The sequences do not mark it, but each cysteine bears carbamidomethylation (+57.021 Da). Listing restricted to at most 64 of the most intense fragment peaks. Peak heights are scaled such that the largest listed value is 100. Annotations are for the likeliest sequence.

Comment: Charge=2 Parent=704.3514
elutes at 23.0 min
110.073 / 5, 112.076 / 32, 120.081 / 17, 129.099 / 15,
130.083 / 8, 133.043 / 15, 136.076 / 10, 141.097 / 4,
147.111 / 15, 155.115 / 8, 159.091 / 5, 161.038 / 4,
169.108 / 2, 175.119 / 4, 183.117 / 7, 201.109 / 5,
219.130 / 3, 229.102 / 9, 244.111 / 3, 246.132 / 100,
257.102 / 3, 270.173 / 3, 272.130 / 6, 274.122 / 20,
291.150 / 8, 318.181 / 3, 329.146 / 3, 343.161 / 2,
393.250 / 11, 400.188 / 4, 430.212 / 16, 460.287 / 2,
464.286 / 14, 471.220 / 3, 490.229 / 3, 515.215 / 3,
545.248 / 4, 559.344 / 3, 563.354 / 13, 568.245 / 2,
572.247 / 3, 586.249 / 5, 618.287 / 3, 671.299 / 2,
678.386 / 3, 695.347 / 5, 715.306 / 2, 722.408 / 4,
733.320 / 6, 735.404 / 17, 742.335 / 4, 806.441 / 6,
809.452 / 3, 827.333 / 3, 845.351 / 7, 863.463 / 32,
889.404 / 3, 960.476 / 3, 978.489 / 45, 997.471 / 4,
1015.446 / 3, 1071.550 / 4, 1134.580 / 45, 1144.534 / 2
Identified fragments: y1 = 147.111; y3 = 393.250; y4 = 464.286; y5 = 563.354; y6 = 678.386; y7 = 735.404; y8 = 806.441; y9 = 863.463; y10 = 978.489; y11 = 1134.580; b2 = 274.122; b3 = 430.212; b8 = 845.351; b10 = 1015.446; y10-H2O = 960.476; b8-H2O = 827.333; a1 = 133.043; prec-H2O++ = 695.347; int VAF = 318.181; int K(fo)DG = 329.146; int AGDV = 343.161; imm. F = 120.081
Top hit: CLK(fo)DGAGDVAFVK - 90%
Modifications: formylation on K3
Formula: C61H98N16O20S
Calculated mass: 1406.6864 Da
Precursor error: +1.3 ppm
Share of listed intensity explained: 49%
Backbone bonds with an ion: 10 of 12
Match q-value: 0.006
Measured neutral mass: 1406.688 Da

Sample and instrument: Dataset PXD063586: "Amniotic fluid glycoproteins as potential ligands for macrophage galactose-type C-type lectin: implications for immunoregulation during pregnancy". The sample under study is from Homo sapiens. The study tests whether human amniotic fluid glycoproteins bind the macrophage galactose-type C-type lectin (MGL, CLEC10A), a possible immunoregulatory route during pregnancy. Amniotic fluid proteins were isolated by MGL pull-down and by the GalNAc-binding lectins WFL and VVL, and identified by LC-MS/MS. MGL-isolated proteins were also separated by gel into fractions. Recorded for this sample: material: amniotic fluid. For digestion, trypsin was used. Instrument used: Orbitrap Exploris 480.